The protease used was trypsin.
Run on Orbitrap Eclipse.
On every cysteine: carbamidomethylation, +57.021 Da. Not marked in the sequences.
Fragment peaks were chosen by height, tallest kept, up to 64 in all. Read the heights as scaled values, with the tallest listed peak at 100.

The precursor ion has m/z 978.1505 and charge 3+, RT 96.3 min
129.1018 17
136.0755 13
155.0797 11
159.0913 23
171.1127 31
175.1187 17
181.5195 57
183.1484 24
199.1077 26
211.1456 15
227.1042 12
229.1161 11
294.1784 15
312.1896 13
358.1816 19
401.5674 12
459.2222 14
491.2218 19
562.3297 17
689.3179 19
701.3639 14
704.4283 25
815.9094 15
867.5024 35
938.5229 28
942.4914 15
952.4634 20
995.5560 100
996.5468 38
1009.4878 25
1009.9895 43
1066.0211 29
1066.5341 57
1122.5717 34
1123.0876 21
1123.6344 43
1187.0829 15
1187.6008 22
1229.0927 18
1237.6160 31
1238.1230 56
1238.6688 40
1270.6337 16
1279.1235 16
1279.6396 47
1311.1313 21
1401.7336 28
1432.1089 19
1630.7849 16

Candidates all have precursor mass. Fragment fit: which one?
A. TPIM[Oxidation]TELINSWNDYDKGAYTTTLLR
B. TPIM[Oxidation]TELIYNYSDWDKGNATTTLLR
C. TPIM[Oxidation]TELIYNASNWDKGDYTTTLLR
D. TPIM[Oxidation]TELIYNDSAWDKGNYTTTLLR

Answer: A, TPIM[Oxidation]TELINSWNDYDKGAYTTTLLR.

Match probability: 99%
Marked peaks: 995.5560 y9; 1238.1230 y21(2+) isotope; 1123.6344 y10; 1009.9895 y17(2+) isotope; 1238.6688 y11; 867.5024 y7; 1122.5717 y19(2+); 1237.6160 y21(2+); 171.1127 a2; 1066.0211 y18(2+); 1401.7336 y12; 938.5229 y8; 199.1077 b2; 704.4283 y6; 1009.4878 y17(2+); 183.1484 int(PI-CO); 159.0913 imm W; 1311.1313 y22(2+); 952.4634 y16(2+); 689.3179 b6; 358.1816 int(PIM[Oxidation]); 1229.0927 y21-NH3(2+); 175.1187 y1; 562.3297 y10(2+); 1279.1235 y22-CH4SO(2+); 1630.7849 y14; 211.1456 int(PI); 1187.0829 y20(2+); 815.9094 y14(2+); 294.1784 b3-H2O; 459.2222 b4; 701.3639 y12(2+); 312.1896 b3; 136.0755 imm Y